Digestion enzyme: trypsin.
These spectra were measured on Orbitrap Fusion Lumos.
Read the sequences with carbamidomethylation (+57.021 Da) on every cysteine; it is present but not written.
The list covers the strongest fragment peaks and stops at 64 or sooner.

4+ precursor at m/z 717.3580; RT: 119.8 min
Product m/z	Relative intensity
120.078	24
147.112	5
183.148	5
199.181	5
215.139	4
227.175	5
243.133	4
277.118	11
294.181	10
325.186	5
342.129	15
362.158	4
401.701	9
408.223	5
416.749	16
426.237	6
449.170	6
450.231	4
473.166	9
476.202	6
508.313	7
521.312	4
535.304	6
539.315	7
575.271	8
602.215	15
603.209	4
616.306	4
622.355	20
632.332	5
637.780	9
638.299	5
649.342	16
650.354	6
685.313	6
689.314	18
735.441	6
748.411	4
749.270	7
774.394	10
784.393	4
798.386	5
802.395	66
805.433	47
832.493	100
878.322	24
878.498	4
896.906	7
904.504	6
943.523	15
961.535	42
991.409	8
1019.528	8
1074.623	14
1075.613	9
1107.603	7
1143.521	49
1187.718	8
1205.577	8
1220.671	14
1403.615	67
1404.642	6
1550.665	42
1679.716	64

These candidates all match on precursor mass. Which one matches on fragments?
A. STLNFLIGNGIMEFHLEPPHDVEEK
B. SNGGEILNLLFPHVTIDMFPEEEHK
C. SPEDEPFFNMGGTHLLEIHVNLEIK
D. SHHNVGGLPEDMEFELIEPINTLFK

SHHNVGGLPEDMEFELIEPINTLFK, choice D. The number of matched b and y ions is 1 for A, 2 for B, 2 for C and 23 for D.

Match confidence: 99%
Fragment annotation:
147.11	y1
294.18	y2
508.31	y4
622.36	y5
735.44	y6
832.49	y7
416.75	y7 2+
961.54	y8
1074.62	y9
1187.72	y10
362.16	b3
476.20	b4
575.27	b5
689.31	b7
802.40	b8
401.70	b8 2+
450.23	b9 2+
1143.52	b11
637.78	b12 2+
1403.62	b13
1550.67	b14
1679.72	b15
896.91	b16 2+
943.52	y8-H2O
784.39	b8-H2O
199.18	int(LI-CO)
215.14	int(TL)
227.18	int(LI)
243.13	int(EL)
277.12	int(EF)
325.19	int(PIN)
342.13	int(PED)
426.24	int(PINT)
602.22	int(PEDME)
Apparently also in the isolation window: NDQDVLIFGEDVGVNGGVFR, charge 3, m/z 717.36; its peaks: b4 473.17, y5 535.30, y6 649.34, b6 685.31, y7 748.41, y8 805.43, y9 904.50, y10 1019.53